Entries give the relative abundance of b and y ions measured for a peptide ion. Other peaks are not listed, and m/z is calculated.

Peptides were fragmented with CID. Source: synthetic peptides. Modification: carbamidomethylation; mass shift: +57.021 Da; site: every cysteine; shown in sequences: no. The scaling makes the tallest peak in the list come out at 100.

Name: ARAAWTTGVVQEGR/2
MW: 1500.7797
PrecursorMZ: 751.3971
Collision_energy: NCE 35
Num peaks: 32
228.1455 9 b2
232.1404 33 y2
299.1826 5 b3
361.1830 8 y3
370.2197 8 b4
408.2116 2 b8 2+
423.2274 3 y8 2+
489.2416 15 y4
507.2800 2 b10 2+
556.2991 17 b5
571.3093 10 b11 2+
588.3100 28 y5
602.3094 2 y11 2+
635.8306 4 b12 2+
637.8280 33 y12 2+
657.3467 11 b6
664.3413 6 b13 2+
687.3784 26 y6
715.8786 17 y13 2+
744.3999 39 y7
758.3944 4 b7
815.4158 18 b8
845.4476 59 y8
914.4843 51 b9
946.4952 98 y9
1013.5527 52 b10
1132.5746 48 y10
1141.6113 28 b11
1203.6117 28 y11
1270.6538 100 b12
1274.6488 74 y12
1327.6753 24 b13

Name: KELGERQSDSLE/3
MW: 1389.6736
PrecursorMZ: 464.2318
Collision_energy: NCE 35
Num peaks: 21
148.0604 18 y1
186.1181 1 b3 2+
258.1448 1 b2
261.1445 2 y2
279.1501 1 b5 2+
348.1765 1 y3
357.2007 1 b6 2+
371.2289 1 b3
421.2299 1 b7 2+
464.7460 1 b8 2+
510.7332 1 y9 2+
550.2355 1 y5
557.2930 5 b5
622.3175 100 b11 2+
631.7966 1 y11 2+
678.2941 1 y6
713.3940 1 b6
834.3952 1 y7
841.4526 1 b7
928.4847 1 b8
1130.5437 1 b10

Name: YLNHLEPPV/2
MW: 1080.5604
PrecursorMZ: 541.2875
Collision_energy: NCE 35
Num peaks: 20
215.1390 18 y2
277.1547 3 b2
312.1918 89 y3
321.1739 1 b5 2+
346.1923 1 y6 2+
391.1976 1 b3
403.2138 3 y7 2+
434.2216 2 b7 2+
441.2344 1 y4
459.7558 1 y8 2+
482.7480 32 b8 2+
528.2565 1 b4
554.3184 1 y5
641.3406 2 b5
691.3774 1 y6
770.3832 100 b6
805.4203 4 y7
867.4359 5 b7
918.5043 1 y8
964.4887 1 b8

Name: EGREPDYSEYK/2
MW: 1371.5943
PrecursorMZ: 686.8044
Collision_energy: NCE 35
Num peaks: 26
310.1761 53 y2
342.6510 1 b6 2+
343.1725 9 b3
345.1607 1 y5 2+
424.1827 1 b7 2+
439.2187 4 y3
451.2005 1 y7 2+
467.6987 1 b8 2+
472.2150 12 b4
526.2507 13 y4
532.2200 6 b9 2+
569.2678 3 b5
593.7724 5 y9 2+
613.7516 6 b10 2+
622.2831 74 y10 2+
684.2947 1 b6
689.3141 2 y5
804.3410 1 y6
847.3581 12 b7
901.3938 24 y7
934.3901 13 b8
1030.4364 7 y8
1063.4327 100 b9
1186.5375 1 y9
1226.4960 32 b10
1243.5590 1 y10

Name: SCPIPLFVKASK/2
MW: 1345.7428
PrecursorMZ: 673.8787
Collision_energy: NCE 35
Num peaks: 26
234.1448 1 y2
248.0699 17 b2
305.1819 1 y3
340.2105 1 y6 2+
345.1227 4 b3
433.2769 3 y4
445.2789 11 y8 2+
458.2068 15 b4
501.8210 1 y9 2+
532.3453 3 y5
550.3474 78 y10 2+
555.2595 1 b5
557.3099 2 b10 2+
600.8259 3 b11 2+
630.3627 9 y11 2+
668.3436 1 b6
679.4138 2 y6
792.4978 2 y7
815.4120 2 b7
889.5505 100 y8
914.4804 2 b8
1002.6346 3 y9
1042.5754 1 b9
1099.6874 83 y10
1113.6125 2 b10
1200.6445 3 b11

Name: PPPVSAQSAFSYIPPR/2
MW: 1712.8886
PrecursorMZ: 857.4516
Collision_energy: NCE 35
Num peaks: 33
272.1717 3 y2
369.2245 21 y3
391.2340 3 b4
478.2660 2 b5
482.3085 4 y4
519.2744 1 y9 2+
549.3031 1 b6
583.3036 3 y10 2+
618.8222 1 y11 2+
645.3719 5 y5
662.3383 1 y12 2+
677.3617 5 b7
711.8724 4 y13 2+
732.4039 4 y6
760.3988 10 y14 2+
764.3937 6 b8
808.9252 100 y15 2+
835.4308 13 b9
879.4723 5 y7
950.5094 7 y8
982.4993 3 b10
1037.5415 14 y9
1069.5312 2 b11
1165.6000 8 y10
1232.5946 1 b12
1236.6372 8 y11
1323.6692 13 y12
1345.6787 21 b13
1422.7375 2 y13
1442.7314 1 b14
1519.7904 20 y14
1539.7842 3 b15
1616.8431 2 y15

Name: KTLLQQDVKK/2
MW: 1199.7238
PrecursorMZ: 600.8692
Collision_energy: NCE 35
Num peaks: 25
230.1499 4 b2
275.2078 11 y2
292.6920 1 b5 2+
309.1845 1 y5 2+
343.2340 9 b3
373.2138 1 y6 2+
374.2762 50 y3
414.2347 1 b7 2+
429.7558 6 y7 2+
456.3181 12 b4
463.7689 1 b8 2+
486.2979 13 y8 2+
489.3031 8 y4
527.8164 24 b9 2+
536.8217 100 y9 2+
584.3766 14 b5
617.3617 12 y5
712.4352 7 b6
745.4203 21 y6
827.4622 80 b7
858.5043 25 y7
926.5306 52 b8
971.5884 29 y8
1054.6255 60 b9
1072.6361 46 y9

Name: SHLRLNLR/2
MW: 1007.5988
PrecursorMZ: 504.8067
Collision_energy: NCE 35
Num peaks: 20
175.1190 55 y1
225.0982 100 b2
258.1686 15 y4 2+
288.2030 23 y2
304.1874 7 b5 2+
336.2192 9 y5 2+
338.1823 26 b3
361.2088 25 b6 2+
392.7612 26 y6 2+
402.2459 43 y3
417.7509 23 b7 2+
461.2907 32 y7 2+
494.2834 44 b4
515.3300 49 y4
607.3674 16 b5
671.4311 21 y5
721.4104 31 b6
784.5152 14 y6
834.4944 68 b7
921.5741 3 y7

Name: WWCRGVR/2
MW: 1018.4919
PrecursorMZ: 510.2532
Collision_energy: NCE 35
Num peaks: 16
175.1190 57 y1
244.1586 3 y4 2+
274.1874 5 y2
324.1739 15 y5 2+
331.2088 39 y3
345.1525 28 b4 2+
373.1659 20 b2
417.2136 43 y6 2+
423.1974 7 b6 2+
487.3099 42 y4
533.1965 6 b3
647.3406 22 y5
689.2977 18 b4
746.3192 9 b5
833.4199 5 y6
845.3875 100 b6

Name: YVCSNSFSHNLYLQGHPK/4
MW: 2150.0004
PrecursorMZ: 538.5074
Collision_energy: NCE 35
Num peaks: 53
189.4397 1 y5 3+
191.1159 1 y3 2+
219.6266 1 y4 2+
227.1344 1 y6 3+
244.1656 2 y2
263.1390 6 b2
281.4888 1 y7 3+
283.6559 1 y5 2+
319.1835 1 y8 3+
340.1979 2 y6 2+
357.1978 1 y9 3+
381.2245 1 y3
421.7296 1 y7 2+
423.1697 2 b3
431.8948 1 y11 3+
438.2459 5 y4
478.2716 1 y8 2+
480.9176 1 y12 3+
509.9283 3 y13 3+
510.2017 3 b4
535.2931 1 y9 2+
547.9426 1 y14 3+
566.3045 7 y5
576.9532 6 y15 3+
598.7431 2 b10 2+
603.8226 1 y10 2+
624.2446 9 b5
630.2968 100 y16 3+
636.6213 3 b16 3+
647.3386 5 y11 2+
655.2852 8 b11 2+
663.3196 6 y17 3+
668.9722 1 b17 3+
679.3886 5 y6
711.2767 1 b6
720.8727 4 y12 2+
736.8168 5 b12 2+
764.3888 1 y13 2+
793.3588 1 b13 2+
821.4102 3 y14 2+
842.4519 1 y7
857.3881 1 b14 2+
858.3451 1 b7
864.9263 2 y15 2+
885.8989 1 b15 2+
945.3771 1 b8
955.5359 1 y8
994.4758 1 y17 2+
1069.5789 1 y9
1196.4789 1 b10
1293.6698 1 y11
1309.5630 1 b11
1472.6263 1 b12

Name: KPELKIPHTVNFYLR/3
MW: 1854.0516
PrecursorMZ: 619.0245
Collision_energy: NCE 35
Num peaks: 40
175.1190 2 y1
178.1024 1 b3 2+
226.1368 18 y3 2+
226.1550 18 b2
234.6445 1 b4 2+
288.2030 3 y2
355.1976 7 b3
355.2340 7 b6 2+
403.7604 7 b7 2+
406.2267 2 y6 2+
451.2664 13 y3
468.2816 18 b4
472.2898 34 b8 2+
522.8137 18 b9 2+
525.2800 15 y8 2+
572.3478 26 b10 2+
573.8063 37 y9 2+
596.3766 24 b5
598.3348 23 y4
629.3693 3 b11 2+
630.3484 10 y10 2+
694.3959 14 y11 2+
702.9036 10 b12 2+
709.4607 24 b6
712.3777 53 y5
750.9379 43 y12 2+
784.4352 8 b13 2+
806.5134 47 b7
811.4461 46 y6
815.4592 67 y13 2+
840.9772 9 b14 2+
863.9856 100 y14 2+
912.4938 64 y7
943.5724 5 b8
1044.6200 1 b9
1049.5527 6 y8
1143.6885 1 b10
1146.6055 59 y9
1257.7313 1 b11
1259.6896 4 y10